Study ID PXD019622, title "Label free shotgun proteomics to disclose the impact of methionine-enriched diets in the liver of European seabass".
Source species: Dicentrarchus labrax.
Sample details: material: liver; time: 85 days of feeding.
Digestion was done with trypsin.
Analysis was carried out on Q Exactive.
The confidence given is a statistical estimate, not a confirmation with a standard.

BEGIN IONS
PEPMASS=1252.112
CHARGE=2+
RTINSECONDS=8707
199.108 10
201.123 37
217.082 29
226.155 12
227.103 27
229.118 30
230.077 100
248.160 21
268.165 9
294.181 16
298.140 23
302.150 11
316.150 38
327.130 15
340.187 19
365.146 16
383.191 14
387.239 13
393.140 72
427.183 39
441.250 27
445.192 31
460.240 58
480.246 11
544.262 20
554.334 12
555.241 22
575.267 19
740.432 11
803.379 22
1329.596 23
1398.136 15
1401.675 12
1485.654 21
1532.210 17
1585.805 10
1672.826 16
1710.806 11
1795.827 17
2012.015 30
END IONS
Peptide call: DNYVPEISALDQELIEVDPDTK
Confidence in the match: strong
Alternatives: none
Mods: none; Formula: C109H171N25O42; Calculated mass: 2502.2013 Da; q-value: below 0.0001; Taxon: Dicentrarchus labrax; Neutral mass: 2502.209 Da; Residues the ladder does not order: D1-N2, P5-I7, A9-L10, D11-I15, E16-V17, P19-D20, T21-K22
Peak annotations: [(230.077, "b2"), (393.140, "b3"), (460.240, "y4"), (427.183, "int VDPD"), (2012.015, "y18"), (803.379, "y7"), (248.160, "y2"), (575.267, "y5"), (340.187, "int PEI"), (365.146, "a3"), (1672.826, "y15"), (1401.675, "y12"), (1585.805, "y14")]
Probable co-eluting peptide: DISEVFPGIPDNLDAAVEC(cam)PKPEC(cam)DEDSVIFFK, charge 3, m/z 1251.59; its peaks: b2 229.118, y2 294.181, b3 316.150, y3 441.250, b4 445.192, b5 544.262, y4 554.334, y6 740.432, y12 1485.654, y14 1710.806